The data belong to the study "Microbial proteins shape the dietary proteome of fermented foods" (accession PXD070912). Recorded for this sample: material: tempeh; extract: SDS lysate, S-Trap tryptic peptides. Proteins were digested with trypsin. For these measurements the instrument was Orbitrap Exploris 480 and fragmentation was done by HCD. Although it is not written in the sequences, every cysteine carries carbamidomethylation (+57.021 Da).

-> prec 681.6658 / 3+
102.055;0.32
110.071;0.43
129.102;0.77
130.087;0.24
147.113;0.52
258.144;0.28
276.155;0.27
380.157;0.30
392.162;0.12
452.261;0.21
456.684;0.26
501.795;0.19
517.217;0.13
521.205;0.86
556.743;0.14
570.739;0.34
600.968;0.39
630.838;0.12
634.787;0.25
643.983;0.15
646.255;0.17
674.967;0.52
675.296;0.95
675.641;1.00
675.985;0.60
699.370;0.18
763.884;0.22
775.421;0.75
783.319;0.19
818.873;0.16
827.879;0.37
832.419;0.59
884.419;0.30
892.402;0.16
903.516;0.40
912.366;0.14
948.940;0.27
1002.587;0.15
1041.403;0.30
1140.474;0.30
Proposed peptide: [Acetyl]-AEHHEHEEVKGESLLEK, 99%
Modifications: acetylation on the N-terminus | Chemical formula: C87H135N25O32 | Explained intensity: 80% | Bonds covered: 13 of 16 | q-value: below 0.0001 | Precursor neutral mass: 2041.976 Da
What each peak is:
147.11 → y1
276.16 → y2
775.42 → y7
903.52 → y8
452.26 → y8(2+)
1002.59 → y9
501.80 → y9(2+)
630.84 → y11(2+)
699.37 → y12(2+)
763.88 → y13(2+)
832.42 → y14(2+)
600.97 → y15(3+)
643.98 → y16(3+)
380.16 → b3
517.22 → b4
646.26 → b5
783.32 → b6
392.16 → b6(2+)
912.37 → b7
456.68 → b7(2+)
1041.40 → b8
521.21 → b8(2+)
1140.47 → b9
570.74 → b9(2+)
634.79 → b10(2+)
827.88 → b14(2+)
884.42 → b15(2+)
948.94 → b16(2+)
129.10 → y1-H2O
130.09 → y1-NH3
258.14 → y2-H2O
818.87 → b14-H2O(2+)
675.99 → p-NH3(3+)
102.06 → E immonium
110.07 → H immonium